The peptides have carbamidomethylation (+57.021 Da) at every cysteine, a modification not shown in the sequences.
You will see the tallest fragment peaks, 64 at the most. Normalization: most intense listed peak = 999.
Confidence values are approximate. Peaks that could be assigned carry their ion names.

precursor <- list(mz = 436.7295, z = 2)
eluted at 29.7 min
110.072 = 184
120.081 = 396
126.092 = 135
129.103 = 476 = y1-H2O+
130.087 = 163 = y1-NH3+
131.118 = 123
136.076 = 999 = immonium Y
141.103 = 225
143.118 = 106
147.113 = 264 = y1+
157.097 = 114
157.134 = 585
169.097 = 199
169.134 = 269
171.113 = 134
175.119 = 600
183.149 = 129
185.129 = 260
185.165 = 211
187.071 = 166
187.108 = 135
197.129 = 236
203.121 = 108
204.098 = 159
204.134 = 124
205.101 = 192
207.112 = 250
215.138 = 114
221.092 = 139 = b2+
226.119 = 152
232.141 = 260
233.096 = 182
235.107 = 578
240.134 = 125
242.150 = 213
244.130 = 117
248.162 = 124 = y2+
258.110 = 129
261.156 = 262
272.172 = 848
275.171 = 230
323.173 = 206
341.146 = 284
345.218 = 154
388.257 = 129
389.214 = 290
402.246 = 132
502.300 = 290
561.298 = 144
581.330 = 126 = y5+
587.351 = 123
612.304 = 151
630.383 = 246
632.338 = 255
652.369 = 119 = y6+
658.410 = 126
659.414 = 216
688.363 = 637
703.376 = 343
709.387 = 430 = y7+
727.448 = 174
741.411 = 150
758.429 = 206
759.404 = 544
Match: YGAYGLTK
Confidence in the match: 0.80
Could also be: none in contention

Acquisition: Organism(s): Moorella thermoacetica ATCC 39073. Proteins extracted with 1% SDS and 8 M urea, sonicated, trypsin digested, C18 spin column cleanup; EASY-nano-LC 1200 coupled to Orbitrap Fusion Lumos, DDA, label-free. Recorded for this sample: strain: ATCC 39073. The protease used was trypsin. Mass spectrometer Orbitrap Fusion Lumos, fragmentation HCD.